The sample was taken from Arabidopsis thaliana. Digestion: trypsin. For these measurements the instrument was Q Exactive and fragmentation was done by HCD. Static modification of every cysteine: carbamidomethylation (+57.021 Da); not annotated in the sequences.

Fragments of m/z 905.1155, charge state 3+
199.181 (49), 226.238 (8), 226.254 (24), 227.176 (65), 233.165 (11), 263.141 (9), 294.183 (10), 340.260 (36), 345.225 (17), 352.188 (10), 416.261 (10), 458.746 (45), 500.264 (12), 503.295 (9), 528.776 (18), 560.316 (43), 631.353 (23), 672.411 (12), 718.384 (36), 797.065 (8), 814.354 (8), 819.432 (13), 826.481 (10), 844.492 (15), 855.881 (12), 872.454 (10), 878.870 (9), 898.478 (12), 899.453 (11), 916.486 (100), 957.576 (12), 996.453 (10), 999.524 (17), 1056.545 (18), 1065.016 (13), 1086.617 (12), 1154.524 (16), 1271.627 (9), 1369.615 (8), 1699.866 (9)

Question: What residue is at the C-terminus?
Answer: R = arginine.

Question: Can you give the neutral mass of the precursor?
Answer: The value is 2712.325 Da, the product of (m/z − 1.00728) and 3.

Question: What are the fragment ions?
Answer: y3+ +GIR (345.225), y4+ +A (416.261), y5+ +S (503.295), y6+ +G (560.316), y7+ +A (631.353), y8+ +S (718.384), y9+ +T (819.432), y10+ +P (916.486), y10++ (458.746), y12+ +GT[Phospho] (1154.524), y15+ +GGT (1369.615), y18++ +GNS (814.354), b2+ +LI (227.176), b3+ +L (340.260), b7+ (672.411), b9+ +TA (844.492), b10+ +L (957.576), b11+ +E (1086.617), y10-H2O+ (898.478), y11-H3PO4+ (999.524), y11-H3PO4++ (500.264), y12-H3PO4+ (1056.545), y12-H3PO4++ (528.776), y15-H3PO4+ (1271.627), y25-H3PO4++ (1065.016), b9-H2O+ (826.481), b19-H3PO4+ (1699.866), a2+ (199.181), parent-H3PO4+++ (872.454)

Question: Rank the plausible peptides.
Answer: LILFGGATALEGNSGGTGT[Phospho]PTSAGSAGIR
Chance of being right: 99%

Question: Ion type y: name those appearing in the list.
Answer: y3, y4, y5, y6, y7, y8, y9, y10, y12, y15 and y18.

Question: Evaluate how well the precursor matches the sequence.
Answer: The computed m/z is 905.1113; the error is therefore +4.7 ppm.